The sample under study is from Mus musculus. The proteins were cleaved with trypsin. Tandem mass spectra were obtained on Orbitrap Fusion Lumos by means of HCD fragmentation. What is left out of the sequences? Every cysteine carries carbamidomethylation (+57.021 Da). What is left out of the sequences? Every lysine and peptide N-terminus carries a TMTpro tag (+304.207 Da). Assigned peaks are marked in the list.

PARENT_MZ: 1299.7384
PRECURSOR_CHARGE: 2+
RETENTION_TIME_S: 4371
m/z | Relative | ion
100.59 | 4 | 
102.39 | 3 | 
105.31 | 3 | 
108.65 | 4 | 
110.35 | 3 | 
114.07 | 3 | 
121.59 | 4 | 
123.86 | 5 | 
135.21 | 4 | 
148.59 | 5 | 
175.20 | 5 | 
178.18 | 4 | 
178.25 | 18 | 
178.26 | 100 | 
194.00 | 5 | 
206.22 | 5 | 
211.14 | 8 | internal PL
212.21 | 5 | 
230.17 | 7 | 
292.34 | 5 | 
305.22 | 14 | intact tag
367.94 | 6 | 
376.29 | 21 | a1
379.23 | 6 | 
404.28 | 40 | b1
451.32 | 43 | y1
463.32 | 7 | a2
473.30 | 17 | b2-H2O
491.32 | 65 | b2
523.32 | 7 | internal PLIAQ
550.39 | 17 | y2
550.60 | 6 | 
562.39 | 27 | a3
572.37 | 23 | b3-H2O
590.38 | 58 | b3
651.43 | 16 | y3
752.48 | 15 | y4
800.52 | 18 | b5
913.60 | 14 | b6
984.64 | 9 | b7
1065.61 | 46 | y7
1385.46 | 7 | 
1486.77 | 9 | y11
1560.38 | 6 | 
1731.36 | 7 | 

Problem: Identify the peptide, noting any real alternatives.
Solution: VSVPLIAQGNSYPSETTVK, probability 99%

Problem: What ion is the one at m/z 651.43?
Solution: The ion y3 gives the peak at m/z 651.43; it corresponds to the last 3 residues (TVK), charge 1+.

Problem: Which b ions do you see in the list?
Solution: b1, b2, b3, b5, b6 and b7.